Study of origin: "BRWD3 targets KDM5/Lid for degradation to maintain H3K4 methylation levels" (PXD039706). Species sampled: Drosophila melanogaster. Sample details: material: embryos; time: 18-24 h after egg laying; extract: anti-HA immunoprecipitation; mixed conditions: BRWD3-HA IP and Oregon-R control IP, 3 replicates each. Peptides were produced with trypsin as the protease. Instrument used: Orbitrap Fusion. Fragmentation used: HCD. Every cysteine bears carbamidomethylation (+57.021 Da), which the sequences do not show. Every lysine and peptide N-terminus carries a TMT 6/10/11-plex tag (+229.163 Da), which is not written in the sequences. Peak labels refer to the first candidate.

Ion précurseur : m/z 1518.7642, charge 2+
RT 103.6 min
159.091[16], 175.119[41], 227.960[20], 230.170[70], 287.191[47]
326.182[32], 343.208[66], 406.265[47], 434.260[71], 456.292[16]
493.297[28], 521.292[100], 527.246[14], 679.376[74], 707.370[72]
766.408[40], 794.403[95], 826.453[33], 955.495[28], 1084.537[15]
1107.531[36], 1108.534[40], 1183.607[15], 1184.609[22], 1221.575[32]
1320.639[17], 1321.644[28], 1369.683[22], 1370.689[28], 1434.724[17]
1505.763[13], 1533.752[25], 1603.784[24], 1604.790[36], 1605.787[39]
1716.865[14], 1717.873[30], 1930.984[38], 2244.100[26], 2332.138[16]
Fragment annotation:
| m/z | ion |
|---|---|
| 175.119 | y1 |
| 343.208 | y3 |
| 456.292 | y4 |
| 826.453 | y7 |
| 955.495 | y8 |
| 1084.537 | y9 |
| 1183.607 | y10 |
| 1369.683 | y11 |
| 1603.784 | y13 |
| 1716.865 | y14 |
| 287.191 | b1 |
| 434.260 | b2 |
| 521.292 | b3 |
| 707.370 | b4 |
| 794.403 | b5 |
| 1107.531 | b8 |
| 1221.575 | b9 |
| 1320.639 | b10 |
| 326.182 | y3-NH3 |
| 406.265 | a2 |
| 493.297 | a3 |
| 679.376 | a4 |
| 766.408 | a5 |
| 527.246 | PTDNV internal |
| 159.091 | W immonium |
| 230.170 | tag ion |
| 1108.534 | b8+i |
| 1370.689 | y11+i |
| 1604.790 | y13+i |
| 1605.787 | y13+2i |
Sequence: GFSWSPTDNVIAYWVEEQNQIPAR 90%
Mods: only the fixed ones; Mass error: +5.2 ppm; Share of listed intensity explained: 84%; Backbone bonds with an ion: 17 of 23; Protein match: Eukaryotic translation initiation factor 3 subunit B (eIF3b, Q0E940); Species: Drosophila melanogaster; Precursor neutral mass: 3035.514 Da; Order not fixed by the main ion series: P6-D8, A12-Y13, Q18-Q20, P22-A23